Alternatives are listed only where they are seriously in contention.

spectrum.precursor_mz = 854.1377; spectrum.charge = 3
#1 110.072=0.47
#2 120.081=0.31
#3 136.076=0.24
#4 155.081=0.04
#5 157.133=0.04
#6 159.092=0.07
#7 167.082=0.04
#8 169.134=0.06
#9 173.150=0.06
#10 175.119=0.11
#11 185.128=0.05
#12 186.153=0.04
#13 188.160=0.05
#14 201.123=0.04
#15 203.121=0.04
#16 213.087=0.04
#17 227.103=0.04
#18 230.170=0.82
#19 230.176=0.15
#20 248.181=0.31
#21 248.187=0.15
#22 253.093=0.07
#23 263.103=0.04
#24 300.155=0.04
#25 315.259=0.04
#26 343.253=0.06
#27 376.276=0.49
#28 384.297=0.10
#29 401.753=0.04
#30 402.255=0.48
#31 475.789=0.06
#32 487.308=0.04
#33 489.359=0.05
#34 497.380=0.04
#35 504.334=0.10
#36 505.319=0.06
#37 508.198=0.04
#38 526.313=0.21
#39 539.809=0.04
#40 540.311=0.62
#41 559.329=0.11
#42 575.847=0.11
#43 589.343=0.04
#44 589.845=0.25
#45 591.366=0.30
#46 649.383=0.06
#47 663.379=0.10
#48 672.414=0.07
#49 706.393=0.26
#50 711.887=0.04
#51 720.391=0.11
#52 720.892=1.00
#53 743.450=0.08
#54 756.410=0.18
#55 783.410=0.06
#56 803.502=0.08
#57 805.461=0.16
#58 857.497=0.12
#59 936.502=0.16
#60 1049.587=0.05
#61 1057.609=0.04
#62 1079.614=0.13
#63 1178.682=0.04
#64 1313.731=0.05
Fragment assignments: 376.276 = y1+ +K[TMT6plex], 504.334 = y2+ +Q, 591.366 = y3+ +S, 706.393 = y4+ +D, 805.461 = y5+ +V, 936.502 = y6+ +M, 1049.587 = y7+ +L, 803.502 = b3+ +[TMT6plex]-K[TMT6plex]TD, 402.255 = b3++, 475.789 = b4++ +F, 1079.614 = b5+ +E, 540.311 = b5++, 1178.682 = b6+ +V, 589.845 = b6++, 663.379 = b7++ +F, 720.892 = b8++ +D, 756.410 = b9++ +A, 487.308 = y2-NH3+, 711.887 = b8-H2O++, 157.133 = int(AL-CO), 185.128 = int(AL), 263.103 = int(DF), 300.155 = int(DAL), 120.081 = immonium F, 230.170 = whole tag
Candidates, best first:
- [TMT6plex]-K[TMT6plex]TDFEVFDALMVDSQK[TMT6plex], 99%
Molecular formula: C107[13C]12H189N22[15N]3O34S
Calculated mass: 2559.3863 Da
Error: +1.9 ppm
Intensity explained: 62%
Bond coverage: 13 of 15
Protein: 5'-AMP-activated protein kinase subunit beta-1 (PRKAB1, Q9Y478)
Position in protein: 157-172
Taxon: Homo sapiens
Neutral mass: 2559.391 Da

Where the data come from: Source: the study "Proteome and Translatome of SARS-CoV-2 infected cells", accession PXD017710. Sample species: Homo sapiens. Experimental condition: run type: fraction series; material: cells; fraction: 6. The proteins had been digested by trypsin. Setup: Q Exactive HF, HCD.